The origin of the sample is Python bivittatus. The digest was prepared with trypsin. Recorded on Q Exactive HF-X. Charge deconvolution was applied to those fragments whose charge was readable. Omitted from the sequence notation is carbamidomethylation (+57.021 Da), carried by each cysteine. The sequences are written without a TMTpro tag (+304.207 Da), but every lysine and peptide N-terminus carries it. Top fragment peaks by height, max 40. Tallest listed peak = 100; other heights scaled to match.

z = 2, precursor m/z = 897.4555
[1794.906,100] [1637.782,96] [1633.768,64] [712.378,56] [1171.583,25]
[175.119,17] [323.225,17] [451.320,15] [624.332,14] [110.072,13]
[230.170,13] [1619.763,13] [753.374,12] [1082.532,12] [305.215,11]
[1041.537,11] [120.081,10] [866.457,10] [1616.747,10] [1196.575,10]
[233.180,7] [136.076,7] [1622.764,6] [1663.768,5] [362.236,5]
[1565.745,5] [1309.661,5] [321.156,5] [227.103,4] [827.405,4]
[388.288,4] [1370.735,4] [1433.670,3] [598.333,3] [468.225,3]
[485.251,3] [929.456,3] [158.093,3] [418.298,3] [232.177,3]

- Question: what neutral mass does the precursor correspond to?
  Computed: 1792.896 Da. Method: (m/z − 1.00728) × 2.

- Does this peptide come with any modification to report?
  Yes, it carries deamidation on Q4.

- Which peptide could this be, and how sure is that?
  GFDQ(+0.98)ITDNIFYR (very strong)

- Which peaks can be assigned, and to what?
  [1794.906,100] [?] [1637.782,96] [?] [1633.768,64] [?] [712.378,56] [y5] [1171.583,25] [?]
[175.119,17] [y1] [323.225,17] [?] [451.320,15] [?] [624.332,14] [b3] [110.072,13] [?]
[230.170,13] [?] [1619.763,13] [?] [753.374,12] [b4] [1082.532,12] [b7] [305.215,11] [cleaved tag]
[1041.537,11] [y8] [120.081,10] [imm F] [866.457,10] [b5] [1616.747,10] [?] [1196.575,10] [b8]
[233.180,7] [?] [136.076,7] [imm Y] [1622.764,6] [?] [1663.768,5] [?] [362.236,5] [b1]
[1565.745,5] [?] [1309.661,5] [b9] [321.156,5] [y2-NH3] [227.103,4] [?] [827.405,4] [y6]
[388.288,4] [?] [1370.735,4] [?] [1433.670,3] [?] [598.333,3] [y4] [468.225,3] [y3-NH3]
[485.251,3] [y3] [929.456,3] [?] [158.093,3] [y1-NH3] [418.298,3] [?] [232.177,3] [?]

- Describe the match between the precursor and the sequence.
  The theoretical value, m/z 897.4551, yields a relative error of +0.4 ppm.

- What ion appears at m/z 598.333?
  That peak, m/z 598.333, is y4: the last 4 residues (IFYR), charge 1+.

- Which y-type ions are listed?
  y1, y3, y4, y5, y6 and y8.

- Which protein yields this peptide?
  Complex III subunit 9 (LOC103059758, A0A9F2WAN4), residues 32 to 43.